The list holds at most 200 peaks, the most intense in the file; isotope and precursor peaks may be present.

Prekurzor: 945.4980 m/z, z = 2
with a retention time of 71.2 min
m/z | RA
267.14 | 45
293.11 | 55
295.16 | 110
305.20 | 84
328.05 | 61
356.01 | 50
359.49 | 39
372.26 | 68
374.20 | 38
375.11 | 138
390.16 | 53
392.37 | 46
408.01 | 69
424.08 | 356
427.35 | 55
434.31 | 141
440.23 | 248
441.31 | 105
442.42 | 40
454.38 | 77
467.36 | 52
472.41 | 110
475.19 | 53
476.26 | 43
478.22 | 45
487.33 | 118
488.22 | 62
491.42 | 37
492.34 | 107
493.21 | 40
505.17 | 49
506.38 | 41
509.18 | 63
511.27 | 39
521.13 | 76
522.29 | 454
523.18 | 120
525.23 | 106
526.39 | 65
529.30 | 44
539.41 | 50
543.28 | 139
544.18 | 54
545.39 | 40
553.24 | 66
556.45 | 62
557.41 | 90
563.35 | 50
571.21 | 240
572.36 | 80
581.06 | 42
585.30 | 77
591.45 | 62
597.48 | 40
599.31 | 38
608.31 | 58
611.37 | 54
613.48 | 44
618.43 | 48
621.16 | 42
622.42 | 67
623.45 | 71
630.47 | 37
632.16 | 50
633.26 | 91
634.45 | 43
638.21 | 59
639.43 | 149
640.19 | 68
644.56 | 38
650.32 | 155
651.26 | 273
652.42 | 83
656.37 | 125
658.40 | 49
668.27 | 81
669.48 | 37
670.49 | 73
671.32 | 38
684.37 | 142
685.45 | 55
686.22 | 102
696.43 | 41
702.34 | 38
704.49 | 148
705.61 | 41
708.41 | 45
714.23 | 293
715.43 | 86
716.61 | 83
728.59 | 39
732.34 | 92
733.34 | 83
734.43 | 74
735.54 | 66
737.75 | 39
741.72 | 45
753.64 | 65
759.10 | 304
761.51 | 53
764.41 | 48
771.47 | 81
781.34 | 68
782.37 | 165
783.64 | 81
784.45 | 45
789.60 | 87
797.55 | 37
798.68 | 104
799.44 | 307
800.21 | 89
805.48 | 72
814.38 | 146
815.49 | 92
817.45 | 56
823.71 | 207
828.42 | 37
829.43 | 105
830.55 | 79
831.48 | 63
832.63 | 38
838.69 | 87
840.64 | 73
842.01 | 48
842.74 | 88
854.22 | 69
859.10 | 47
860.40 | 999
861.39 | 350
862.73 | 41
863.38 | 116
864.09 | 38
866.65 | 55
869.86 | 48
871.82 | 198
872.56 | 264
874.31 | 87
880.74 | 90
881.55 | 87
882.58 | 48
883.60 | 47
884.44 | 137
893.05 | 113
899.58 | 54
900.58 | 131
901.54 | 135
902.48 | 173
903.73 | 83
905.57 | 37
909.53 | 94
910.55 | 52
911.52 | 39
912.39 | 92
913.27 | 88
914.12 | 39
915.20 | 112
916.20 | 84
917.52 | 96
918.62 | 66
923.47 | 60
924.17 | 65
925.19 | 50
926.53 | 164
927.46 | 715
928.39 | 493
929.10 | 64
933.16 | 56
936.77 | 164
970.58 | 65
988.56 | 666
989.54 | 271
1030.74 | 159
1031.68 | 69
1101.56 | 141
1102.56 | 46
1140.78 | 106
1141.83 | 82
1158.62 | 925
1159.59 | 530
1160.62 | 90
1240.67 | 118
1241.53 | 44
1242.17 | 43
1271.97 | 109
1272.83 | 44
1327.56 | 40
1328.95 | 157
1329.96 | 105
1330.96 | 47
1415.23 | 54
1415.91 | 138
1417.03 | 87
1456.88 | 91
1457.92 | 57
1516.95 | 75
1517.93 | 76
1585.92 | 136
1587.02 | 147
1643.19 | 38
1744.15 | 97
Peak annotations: 305.20: y3, 434.31: y4, 563.35: y5, 650.32: y6, 860.40: y8, 988.56: y9, 1101.56: y10, 1158.62: y11, 1415.91: y14, 759.10: y15^2, 823.71: y16^2, 374.20: b3, 475.19: b4, 732.34: b7, 902.48: b9, 1240.67: b12, 1456.88: b14, 1585.92: b15, 633.26: y6-NH3, 970.58: y9-H2O, 771.47: b8-H2O, 884.44: b9-H2O, 936.77: p-H2O^2, 634.45: y6-NH3 isotope, 861.39: y8 isotope, 989.54: y9 isotope, 1102.56: y10 isotope, 1159.59: y11 isotope, 1241.53: b12 isotope, 1417.03: y14 isotope, 1457.92: b14 isotope, 1587.02: b15 isotope
Call: FPETSGIGIKPISEEGTK
Reliability: 99%
Close rivals: -
Formula: C84H136N20O29; Monoisotopic mass: 1888.9782 Da; Bonds covered: 11 of 17; Protein: Isocitrate dehydrogenase [NADP] (HNR31_000536, A0A7V9Z4B3); Residues: 181-198; Taxon: Thermaerobacillus caldiproteolyticus; Neutral mass: 1888.981 Da; Residues the ladder does not order: F1-P2, S5-I7, P11-I12, G16-K18

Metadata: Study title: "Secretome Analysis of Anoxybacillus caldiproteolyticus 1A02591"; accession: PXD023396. The sample was taken from Thermaerobacillus caldiproteolyticus. enzyme=trypsin. Setup: LTQ Orbitrap Elite, CID. Low-resolution MS/MS; allow 0.5 m/z on fragment masses.